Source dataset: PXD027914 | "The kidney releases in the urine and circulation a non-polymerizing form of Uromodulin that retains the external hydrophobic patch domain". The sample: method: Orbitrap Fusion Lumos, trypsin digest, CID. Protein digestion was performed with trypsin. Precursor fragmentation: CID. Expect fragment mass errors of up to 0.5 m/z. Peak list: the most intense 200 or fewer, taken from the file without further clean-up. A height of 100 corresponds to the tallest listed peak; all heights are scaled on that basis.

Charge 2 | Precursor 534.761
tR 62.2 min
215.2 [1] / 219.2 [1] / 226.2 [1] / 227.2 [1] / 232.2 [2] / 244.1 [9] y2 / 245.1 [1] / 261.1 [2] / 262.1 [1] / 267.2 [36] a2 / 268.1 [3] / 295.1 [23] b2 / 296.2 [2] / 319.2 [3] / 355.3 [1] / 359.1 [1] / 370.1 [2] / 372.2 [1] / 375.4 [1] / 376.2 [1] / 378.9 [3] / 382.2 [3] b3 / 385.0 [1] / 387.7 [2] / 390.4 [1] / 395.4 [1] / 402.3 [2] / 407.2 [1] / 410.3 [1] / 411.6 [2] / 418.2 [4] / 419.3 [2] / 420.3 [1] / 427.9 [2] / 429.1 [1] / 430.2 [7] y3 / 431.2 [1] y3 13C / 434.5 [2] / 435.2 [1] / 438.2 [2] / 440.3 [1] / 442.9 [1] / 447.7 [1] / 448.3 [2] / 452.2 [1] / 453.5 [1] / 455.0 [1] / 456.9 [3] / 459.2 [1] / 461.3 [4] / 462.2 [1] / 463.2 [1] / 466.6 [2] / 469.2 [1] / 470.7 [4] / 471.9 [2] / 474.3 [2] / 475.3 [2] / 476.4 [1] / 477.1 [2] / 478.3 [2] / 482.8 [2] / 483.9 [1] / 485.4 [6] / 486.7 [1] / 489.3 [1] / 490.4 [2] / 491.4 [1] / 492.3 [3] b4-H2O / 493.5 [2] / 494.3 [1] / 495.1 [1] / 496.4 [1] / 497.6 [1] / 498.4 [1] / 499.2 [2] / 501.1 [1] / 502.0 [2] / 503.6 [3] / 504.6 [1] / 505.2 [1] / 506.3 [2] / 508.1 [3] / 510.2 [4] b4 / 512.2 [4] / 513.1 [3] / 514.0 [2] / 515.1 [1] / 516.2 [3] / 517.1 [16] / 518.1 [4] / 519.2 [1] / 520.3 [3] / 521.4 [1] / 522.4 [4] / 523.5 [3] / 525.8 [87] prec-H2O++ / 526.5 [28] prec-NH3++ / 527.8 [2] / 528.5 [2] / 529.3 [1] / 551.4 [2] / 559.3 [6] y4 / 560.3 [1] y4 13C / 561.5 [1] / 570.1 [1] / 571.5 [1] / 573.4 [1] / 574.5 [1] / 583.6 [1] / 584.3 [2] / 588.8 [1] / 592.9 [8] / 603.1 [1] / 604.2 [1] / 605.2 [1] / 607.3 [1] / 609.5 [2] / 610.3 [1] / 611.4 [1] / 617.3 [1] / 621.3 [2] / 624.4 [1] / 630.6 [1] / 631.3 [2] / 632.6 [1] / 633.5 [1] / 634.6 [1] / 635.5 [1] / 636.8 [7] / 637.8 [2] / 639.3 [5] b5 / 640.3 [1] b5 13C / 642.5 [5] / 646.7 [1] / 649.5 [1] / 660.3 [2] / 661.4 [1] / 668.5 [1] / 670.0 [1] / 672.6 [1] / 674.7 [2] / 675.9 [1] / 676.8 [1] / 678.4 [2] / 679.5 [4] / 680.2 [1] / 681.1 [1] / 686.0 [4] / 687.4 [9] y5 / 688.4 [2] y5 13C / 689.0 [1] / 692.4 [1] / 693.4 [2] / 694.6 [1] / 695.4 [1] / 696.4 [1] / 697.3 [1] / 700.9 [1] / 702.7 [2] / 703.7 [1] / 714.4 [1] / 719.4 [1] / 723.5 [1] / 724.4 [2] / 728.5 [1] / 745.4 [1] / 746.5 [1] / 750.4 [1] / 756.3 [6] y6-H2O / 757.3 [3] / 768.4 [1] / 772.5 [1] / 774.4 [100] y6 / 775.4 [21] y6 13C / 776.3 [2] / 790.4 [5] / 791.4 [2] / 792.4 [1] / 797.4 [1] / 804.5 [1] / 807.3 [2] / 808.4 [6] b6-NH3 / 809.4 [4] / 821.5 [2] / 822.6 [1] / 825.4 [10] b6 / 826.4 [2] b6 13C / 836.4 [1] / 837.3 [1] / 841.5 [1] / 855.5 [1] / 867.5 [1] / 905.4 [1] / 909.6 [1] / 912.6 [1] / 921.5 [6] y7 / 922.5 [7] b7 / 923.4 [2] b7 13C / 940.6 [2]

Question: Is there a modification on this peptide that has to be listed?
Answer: None.

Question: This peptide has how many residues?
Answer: Its length is 8 residues.

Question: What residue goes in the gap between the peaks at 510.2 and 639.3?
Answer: The observed gap, 129.1, agrees with the residue mass of glutamate (E), 129.0.

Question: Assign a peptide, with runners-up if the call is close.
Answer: FFSQEWPK, almost certain, 99%

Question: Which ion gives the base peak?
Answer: The annotation at m/z 774.4 is y6, which stands for the last 6 residues (SQEWPK), charge 1+.